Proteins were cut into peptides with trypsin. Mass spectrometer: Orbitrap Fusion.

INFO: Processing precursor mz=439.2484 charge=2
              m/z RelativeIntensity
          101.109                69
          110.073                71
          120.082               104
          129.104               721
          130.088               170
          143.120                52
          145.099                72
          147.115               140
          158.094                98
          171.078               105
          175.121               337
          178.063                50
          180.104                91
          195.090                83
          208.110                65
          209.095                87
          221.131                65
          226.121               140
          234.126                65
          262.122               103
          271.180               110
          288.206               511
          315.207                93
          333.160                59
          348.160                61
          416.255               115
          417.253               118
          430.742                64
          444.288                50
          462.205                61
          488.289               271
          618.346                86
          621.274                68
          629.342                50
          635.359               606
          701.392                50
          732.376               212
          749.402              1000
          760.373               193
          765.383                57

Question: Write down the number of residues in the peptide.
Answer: Peptide length = 7 residues.

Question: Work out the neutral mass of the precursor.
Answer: Applying (m/z − 1.00728) × 2 yields 876.482 Da.

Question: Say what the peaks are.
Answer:
  101.11 a(1)
  120.08 immonium F
  158.09 y(1)-NH3
  175.12 y(1)
  226.12 b(2)-NH3
  234.13 internal NF-CO
  262.12 internal NF
  271.18 y(2)-NH3
  288.21 y(2)
  333.16 internal NFA
  348.16 internal FAE
  417.25 y(3)
  430.74 precursor-NH3++
  462.21 internal NFAE
  488.29 y(4)
  635.36 y(5)
  732.38 y(6)-NH3
  749.40 y(6)

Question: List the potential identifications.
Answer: KNFAELR - very high